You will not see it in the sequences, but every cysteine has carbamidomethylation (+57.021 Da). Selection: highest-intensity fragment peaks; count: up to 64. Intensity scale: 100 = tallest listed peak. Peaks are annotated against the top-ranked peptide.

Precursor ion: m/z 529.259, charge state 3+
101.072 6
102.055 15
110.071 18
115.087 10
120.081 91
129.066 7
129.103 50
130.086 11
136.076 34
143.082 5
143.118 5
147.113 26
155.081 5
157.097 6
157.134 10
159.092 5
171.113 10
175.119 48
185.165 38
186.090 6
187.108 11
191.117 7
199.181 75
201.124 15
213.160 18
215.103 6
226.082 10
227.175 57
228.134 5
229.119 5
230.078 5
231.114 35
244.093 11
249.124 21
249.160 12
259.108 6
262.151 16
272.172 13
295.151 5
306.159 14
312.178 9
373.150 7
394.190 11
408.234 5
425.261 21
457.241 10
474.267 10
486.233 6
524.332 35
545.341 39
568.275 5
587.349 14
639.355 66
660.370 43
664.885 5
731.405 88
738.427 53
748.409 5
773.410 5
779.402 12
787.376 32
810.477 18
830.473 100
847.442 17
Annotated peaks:
mz,ion
175.119,y1 +R
312.178,y2 +H
425.261,y3 +I
524.332,y4 +V
639.355,y5 +D
738.427,y6 +V
295.151,y2-NH3
408.234,y3-NH3
259.108,b2-H2O
373.150,b3-H2O
102.055,a1
249.124,a2
110.071,immonium H
120.081,immonium F
Suggested sequence: EFNENDVVDVIHR
Conf.: secure
PTMs: none | Bonds covered: 6 of 12 | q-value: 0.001 | Protein match: Eukaryotic translation initiation factor 1A, putative (Tb08.11J15.1060, Q57YI9) | Residues: 87-99 | Protein's organism: Trypanosoma brucei | Residues whose order the peaks leave open: E1-V7

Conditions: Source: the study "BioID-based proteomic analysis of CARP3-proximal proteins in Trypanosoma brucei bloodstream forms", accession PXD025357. Sample species: Trypanosoma brucei. Sample conditions: material: cells; time: bloodstream form. The protease here was trypsin. For these measurements the instrument was Q Exactive. Processing: isotope clusters collapsed and converted to charge 1; other peaks left as measured.